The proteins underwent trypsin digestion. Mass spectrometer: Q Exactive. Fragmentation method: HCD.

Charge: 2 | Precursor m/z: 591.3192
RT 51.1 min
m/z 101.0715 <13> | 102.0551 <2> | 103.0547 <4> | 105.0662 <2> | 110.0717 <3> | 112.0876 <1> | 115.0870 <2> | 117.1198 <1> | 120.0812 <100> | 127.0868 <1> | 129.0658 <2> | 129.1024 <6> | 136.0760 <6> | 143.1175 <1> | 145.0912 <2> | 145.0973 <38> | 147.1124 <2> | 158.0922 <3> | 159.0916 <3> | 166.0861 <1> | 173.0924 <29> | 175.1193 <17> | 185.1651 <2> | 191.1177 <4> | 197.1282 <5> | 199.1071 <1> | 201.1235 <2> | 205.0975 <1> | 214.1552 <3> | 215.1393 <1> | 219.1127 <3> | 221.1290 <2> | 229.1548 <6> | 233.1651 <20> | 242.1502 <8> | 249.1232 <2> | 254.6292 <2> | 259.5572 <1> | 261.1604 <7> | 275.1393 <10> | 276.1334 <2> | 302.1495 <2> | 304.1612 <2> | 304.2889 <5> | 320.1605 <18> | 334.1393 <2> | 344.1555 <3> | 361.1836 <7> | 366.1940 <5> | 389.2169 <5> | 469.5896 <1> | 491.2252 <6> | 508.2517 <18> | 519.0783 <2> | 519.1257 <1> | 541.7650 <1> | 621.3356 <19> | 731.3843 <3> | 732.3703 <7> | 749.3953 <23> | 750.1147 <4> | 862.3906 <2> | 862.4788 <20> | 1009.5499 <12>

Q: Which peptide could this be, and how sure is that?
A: TAFLQIFGER
Conf.: 99%

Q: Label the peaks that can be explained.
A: {"Q immonium": 101.0715, "E immonium": 102.0551, "R-NH3 immonium": 112.0876, "F immonium": 120.0812, "a2": 145.0973, "y1-NH3": 158.0922, "b2": 173.0924, "y1": 175.1193, "internal AF-CO": 191.1177, "internal FG": 205.0975, "internal LQ-CO": 214.1552, "internal AF": 219.1127, "internal FL-CO": 233.1651, "internal LQ": 242.1502, "internal FL": 261.1604, "b3-H2O": 302.1495, "y2": 304.1612, "b3": 320.1605, "internal FGE": 334.1393, "y3-NH3": 344.1555, "y3": 361.1836, "y6-H2O++": 366.1940, "internal FLQ": 389.2169, "y4-NH3": 491.2252, "y4": 508.2517, "y5": 621.3356, "y6-H2O": 731.3843, "y6-NH3": 732.3703, "y6": 749.3953, "y7": 862.4788, "y8": 1009.5499}

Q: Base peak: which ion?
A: The peak at m/z 120.0812 is F immonium: the immonium ion of phenylalanine.

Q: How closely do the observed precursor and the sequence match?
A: -0.2 ppm, based on a calculated m/z of 591.3193.